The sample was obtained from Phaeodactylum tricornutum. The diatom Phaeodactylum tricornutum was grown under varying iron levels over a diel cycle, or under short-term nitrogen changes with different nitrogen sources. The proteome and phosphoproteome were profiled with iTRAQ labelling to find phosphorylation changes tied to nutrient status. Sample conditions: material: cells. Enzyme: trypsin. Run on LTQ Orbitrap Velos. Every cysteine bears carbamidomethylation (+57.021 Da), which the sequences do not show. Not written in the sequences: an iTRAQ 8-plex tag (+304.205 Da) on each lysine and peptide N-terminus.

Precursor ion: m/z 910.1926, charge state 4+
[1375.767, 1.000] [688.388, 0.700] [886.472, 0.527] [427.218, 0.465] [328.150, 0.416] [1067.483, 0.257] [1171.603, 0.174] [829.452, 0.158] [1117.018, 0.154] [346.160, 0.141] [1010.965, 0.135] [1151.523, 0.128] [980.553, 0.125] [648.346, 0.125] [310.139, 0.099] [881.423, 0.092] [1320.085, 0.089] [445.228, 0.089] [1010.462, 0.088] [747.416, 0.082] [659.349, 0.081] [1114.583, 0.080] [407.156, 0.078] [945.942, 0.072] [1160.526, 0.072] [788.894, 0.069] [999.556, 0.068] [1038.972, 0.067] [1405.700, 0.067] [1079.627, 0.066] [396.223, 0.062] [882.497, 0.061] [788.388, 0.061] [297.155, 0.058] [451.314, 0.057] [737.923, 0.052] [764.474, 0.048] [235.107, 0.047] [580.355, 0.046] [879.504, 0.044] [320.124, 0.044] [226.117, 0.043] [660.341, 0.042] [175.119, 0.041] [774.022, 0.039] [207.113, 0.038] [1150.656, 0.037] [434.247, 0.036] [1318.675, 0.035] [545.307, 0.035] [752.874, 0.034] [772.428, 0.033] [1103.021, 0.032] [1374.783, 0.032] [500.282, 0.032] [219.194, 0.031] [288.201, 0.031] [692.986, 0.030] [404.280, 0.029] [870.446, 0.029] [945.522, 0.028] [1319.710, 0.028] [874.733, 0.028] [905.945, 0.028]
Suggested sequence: EVDPTVFHM[Oxidation]QAGEEEGGVSFGDIGGLNEQIR [very high]
PTMs: oxidation on M9
Calculated monoisotopic mass: 3636.7309 Da
Explained intensity: 42%
Cleavages seen: 22 of 30
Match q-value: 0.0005
Species: Phaeodactylum tricornutum
Precursor neutral mass: 3636.741 Da
Residues the ladder does not order: V2-D3, P4-V6, F7-Q10, G12-E13, E28-Q29
Peak annotations:
175.12 y1
288.20 y2
545.31 y4
659.35 y5
772.43 y6
829.45 y7
886.47 y8
999.56 y9
500.28 y9(2+)
1114.58 y10
1171.60 y11
1318.68 y12
1405.70 y13
434.25 b1
648.35 b3
945.52 b6
752.87 b10(2+)
788.39 b11(2+)
881.42 b13(2+)
945.94 b14(2+)
1010.46 b15(2+)
1038.97 b16(2+)
1067.48 b17(2+)
1117.02 b18(2+)
1160.53 b19(2+)
1320.09 b22(2+)
1151.52 b19-18(2+)
320.12 int(FGD)
407.16 int(SFGD)
788.89 b11(2+) iso1
1010.97 b15(2+) iso1